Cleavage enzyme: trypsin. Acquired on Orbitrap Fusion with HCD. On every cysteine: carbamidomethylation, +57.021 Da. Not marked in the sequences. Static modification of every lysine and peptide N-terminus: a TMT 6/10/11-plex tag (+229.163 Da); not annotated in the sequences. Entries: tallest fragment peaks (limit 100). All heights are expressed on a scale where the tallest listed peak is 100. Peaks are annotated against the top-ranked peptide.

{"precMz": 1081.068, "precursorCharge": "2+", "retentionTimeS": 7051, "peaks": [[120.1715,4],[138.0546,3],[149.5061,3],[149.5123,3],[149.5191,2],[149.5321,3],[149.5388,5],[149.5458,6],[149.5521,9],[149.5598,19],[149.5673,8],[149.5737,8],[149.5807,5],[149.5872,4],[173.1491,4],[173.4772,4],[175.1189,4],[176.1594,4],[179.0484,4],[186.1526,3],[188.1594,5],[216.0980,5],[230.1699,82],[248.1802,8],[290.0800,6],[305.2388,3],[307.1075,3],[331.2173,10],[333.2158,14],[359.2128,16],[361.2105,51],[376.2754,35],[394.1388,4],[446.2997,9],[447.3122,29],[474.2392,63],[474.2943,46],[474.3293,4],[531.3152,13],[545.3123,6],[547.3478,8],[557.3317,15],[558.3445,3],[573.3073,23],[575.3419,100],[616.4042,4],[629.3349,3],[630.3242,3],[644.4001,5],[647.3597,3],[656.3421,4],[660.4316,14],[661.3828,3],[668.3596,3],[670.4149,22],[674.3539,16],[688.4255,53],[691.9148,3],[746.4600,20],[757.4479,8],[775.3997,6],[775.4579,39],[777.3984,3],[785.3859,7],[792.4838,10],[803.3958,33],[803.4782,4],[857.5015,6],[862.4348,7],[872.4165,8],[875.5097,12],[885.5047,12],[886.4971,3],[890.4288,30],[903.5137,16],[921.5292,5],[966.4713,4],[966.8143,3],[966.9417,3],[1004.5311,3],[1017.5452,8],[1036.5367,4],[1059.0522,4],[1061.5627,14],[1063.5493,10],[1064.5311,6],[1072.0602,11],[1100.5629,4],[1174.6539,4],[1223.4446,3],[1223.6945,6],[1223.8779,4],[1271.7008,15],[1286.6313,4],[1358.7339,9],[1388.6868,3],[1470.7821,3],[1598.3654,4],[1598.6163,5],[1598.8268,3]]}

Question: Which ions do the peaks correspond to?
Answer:
| m/z | ion |
|---|---|
| 376.2754 | y1 |
| 447.3122 | y2 |
| 746.4600 | y5 |
| 875.5097 | y6 |
| 1061.5627 | y8 |
| 1174.6539 | y9 |
| 1271.7008 | y10 |
| 1358.7339 | y11 |
| 359.2128 | b1 |
| 474.2392 | b2 |
| 573.3073 | b3 |
| 674.3539 | b4 |
| 803.3958 | b5 |
| 890.4288 | b6 |
| 1100.5629 | b8 |
| 1286.6313 | b10 |
| 558.3445 | y3-H2O |
| 656.3421 | b4-H2O |
| 785.3859 | b5-H2O |
| 872.4165 | b6-H2O |
| 331.2173 | a1 |
| 545.3123 | a3 |
| 775.3997 | a5 |
| 862.4348 | a6 |
| 1072.0602 | precursor-H2O^2 |
| 230.1699 | tag ion |

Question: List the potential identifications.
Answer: EDVTESPLGEEGLEAK
Reliability: very high, 99%

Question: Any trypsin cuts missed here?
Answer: None.

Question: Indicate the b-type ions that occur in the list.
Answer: b1, b2, b3, b4, b5, b6, b8 and b10.